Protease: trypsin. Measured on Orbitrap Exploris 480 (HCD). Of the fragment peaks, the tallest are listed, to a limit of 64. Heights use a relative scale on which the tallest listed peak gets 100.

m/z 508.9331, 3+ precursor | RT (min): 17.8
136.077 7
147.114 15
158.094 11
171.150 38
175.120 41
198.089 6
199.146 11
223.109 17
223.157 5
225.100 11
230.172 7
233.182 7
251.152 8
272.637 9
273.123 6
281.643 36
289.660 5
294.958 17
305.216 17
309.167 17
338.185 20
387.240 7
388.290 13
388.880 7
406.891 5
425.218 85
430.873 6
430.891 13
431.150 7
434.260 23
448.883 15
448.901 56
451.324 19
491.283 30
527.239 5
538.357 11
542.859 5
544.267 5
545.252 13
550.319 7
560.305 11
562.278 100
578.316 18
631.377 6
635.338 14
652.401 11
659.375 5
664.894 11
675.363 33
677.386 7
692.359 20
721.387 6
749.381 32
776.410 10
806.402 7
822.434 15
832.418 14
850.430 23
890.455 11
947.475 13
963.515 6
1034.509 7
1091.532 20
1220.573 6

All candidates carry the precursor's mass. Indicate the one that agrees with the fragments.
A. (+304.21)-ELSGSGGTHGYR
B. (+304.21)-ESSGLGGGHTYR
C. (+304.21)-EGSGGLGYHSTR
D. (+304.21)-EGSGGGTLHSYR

Select D ((+304.21)-EGSGGGTLHSYR). Matched b and y ions per candidate: 4 for A, 4 for B, 10 for C and 19 for D.

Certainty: firm
Fragment matches: 175.120 (y1); 338.185 (y2); 425.218 (y3); 562.278 (y4); 281.643 (y4++); 675.363 (y5); 776.410 (y6); 890.455 (y8); 947.475 (y9); 1034.509 (y10); 1091.532 (y11); 434.260 (b1); 491.283 (b2); 578.316 (b3); 635.338 (b4); 692.359 (b5); 749.381 (b6); 850.430 (b7); 963.515 (b8); 158.094 (y1-NH3); 544.267 (y4-H2O); 545.252 (y4-NH3); 272.637 (y4-H2O++); 560.305 (b3-H2O); 832.418 (b7-H2O); 550.319 (a3); 721.387 (a6); 822.434 (a7); 223.157 (int(LH-CO)); 225.100 (int(HS)); 251.152 (int(LH)); 273.123 (int(GGGT)); 136.077 (imm(Y)); 305.216 (cleaved tag)